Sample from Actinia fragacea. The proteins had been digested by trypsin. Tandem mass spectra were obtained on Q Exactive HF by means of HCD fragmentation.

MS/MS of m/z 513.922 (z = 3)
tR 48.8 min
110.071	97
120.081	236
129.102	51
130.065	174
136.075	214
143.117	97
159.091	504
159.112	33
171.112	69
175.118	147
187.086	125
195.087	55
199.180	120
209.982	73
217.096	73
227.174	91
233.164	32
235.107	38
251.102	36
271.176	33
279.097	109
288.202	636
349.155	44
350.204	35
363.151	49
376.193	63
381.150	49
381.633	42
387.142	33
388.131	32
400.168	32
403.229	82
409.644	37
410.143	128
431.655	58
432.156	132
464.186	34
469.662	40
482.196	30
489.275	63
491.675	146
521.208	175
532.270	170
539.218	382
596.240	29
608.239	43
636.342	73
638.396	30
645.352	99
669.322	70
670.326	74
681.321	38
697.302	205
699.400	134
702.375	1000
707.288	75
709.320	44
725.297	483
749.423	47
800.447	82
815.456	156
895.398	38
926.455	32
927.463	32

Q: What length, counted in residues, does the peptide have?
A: 14 residues long.

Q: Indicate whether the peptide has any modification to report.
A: Reportable modification: yes; deamidation on Q11.

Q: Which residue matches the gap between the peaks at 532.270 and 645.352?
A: The spacing comes out at 113.082. That corresponds to leucine or isoleucine (L/I), residue mass 113.084.

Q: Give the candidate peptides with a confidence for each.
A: HGGETGWIGLQ(deam)DLR (very high)

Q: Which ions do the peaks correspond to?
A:
175.118,y1
288.202,y2
403.229,y3
532.270,y4
645.352,y5
702.375,y6
815.456,y7
195.087,b2
381.150,b4
482.196,b5
539.218,b6
725.297,b7
363.151,b7^2+
895.398,b9
271.176,y2-NH3
464.186,b5-H2O
521.208,b6-H2O
707.288,b7-H2O
697.302,a7
143.117,IG-CO internal
171.112,IG internal
110.071,Imm-H
159.091,Imm-W

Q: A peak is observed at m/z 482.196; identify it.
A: The ion at m/z 482.196 is b5, corresponding to the first 5 residues (HGGET), charge 1+.